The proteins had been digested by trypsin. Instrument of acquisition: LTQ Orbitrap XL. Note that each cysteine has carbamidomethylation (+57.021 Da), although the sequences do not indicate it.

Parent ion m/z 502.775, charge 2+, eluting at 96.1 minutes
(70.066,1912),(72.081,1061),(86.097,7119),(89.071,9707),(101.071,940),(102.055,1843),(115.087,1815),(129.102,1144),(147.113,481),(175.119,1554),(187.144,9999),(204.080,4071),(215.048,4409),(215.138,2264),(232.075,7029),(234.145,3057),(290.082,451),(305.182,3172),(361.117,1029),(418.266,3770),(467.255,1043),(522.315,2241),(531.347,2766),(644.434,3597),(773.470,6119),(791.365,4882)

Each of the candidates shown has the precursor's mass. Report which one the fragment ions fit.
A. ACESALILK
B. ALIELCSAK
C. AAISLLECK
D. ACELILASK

D

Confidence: 99%
Ions assigned: Imm-L/I (86.10) | b2+ (232.08) | y7+ (773.47) | a2+ (204.08) | y4+ (418.27) | y6+ (644.43) | y3+ (305.18) | y2+ (234.15) | y5+ (531.35) | Imm-E (102.06) | y1-H2O+ (129.10) | y8++ (467.26) | b3+ (361.12) | y1+ (147.11) | int CE (290.08)